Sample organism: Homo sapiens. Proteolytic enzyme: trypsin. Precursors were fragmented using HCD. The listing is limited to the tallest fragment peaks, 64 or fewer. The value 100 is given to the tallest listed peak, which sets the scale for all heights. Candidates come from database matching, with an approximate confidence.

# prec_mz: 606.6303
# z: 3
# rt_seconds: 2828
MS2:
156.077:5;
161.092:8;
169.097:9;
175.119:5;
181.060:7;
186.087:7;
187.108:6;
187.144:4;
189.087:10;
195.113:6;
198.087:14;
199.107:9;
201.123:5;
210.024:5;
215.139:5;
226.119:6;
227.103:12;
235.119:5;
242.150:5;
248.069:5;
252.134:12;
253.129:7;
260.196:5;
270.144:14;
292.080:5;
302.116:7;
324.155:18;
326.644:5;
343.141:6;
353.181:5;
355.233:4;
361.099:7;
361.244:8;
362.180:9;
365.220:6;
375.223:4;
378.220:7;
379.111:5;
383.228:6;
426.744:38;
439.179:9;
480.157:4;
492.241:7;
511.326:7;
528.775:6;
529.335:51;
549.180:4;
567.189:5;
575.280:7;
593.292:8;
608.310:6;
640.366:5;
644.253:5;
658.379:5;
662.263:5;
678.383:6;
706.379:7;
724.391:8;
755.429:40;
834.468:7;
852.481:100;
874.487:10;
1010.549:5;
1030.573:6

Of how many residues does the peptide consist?
17 amino acid residues.

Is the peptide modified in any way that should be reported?
Yes, this peptide carries carbamidomethylation on C4.

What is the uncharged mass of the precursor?
Evaluating 3 × (m/z − 1.00728) gives 1816.869 Da.

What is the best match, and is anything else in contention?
{"TSMC[+57.0215]SIQSAPPEPATLK": 0.99}

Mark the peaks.
852.481 is y(8); 529.335 is y(5); 755.429 is y(7); 426.744 is y(8)^2; 324.155 is int(PPE); 270.144 is int(PAT); 252.134 is int(PAT-H2O); 227.103 is int(PE); 189.087 is b(2); 169.097 is int(AP); 199.107 is int(PE-CO); 161.092 is a(2); 361.244 is y(3); 593.292 is int(PPEPAT); 511.326 is y(5)-H2O; 302.116 is b(3)-H2O; 834.468 is y(8)-H2O; 492.241 is int(PPEPA); 361.099 is int(SMC[+57.0215]-H2O); 378.220 is y(7)^2; 195.113 is int(PP); 383.228 is int(PATL); 662.263 is b(6)-H2O; 215.139 is int(TL); 658.379 is y(6); 640.366 is y(6)-H2O; 1010.549 is y(10); 201.123 is int(SI); 242.150 is int(IQ); 353.181 is int(SAPP); 292.080 is int(MC[+57.0215]); 379.111 is int(SMC[+57.0215]); 260.196 is y(2); 567.189 is b(5); 248.069 is int(C[+57.0215]S); 480.157 is b(4); 549.180 is b(5)-H2O; 187.144 is int(TL-CO)

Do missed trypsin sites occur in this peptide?
None present.

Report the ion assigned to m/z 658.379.
It is y(6) at m/z 658.379: the last 6 residues (EPATLK), charge 1+.

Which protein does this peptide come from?
Calpastatin (CAST, P20810), residues 410 to 426.

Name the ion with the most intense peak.
Ion: y(8). m/z: 852.481. Corresponds to the last 8 residues (PPEPATLK), charge 1+.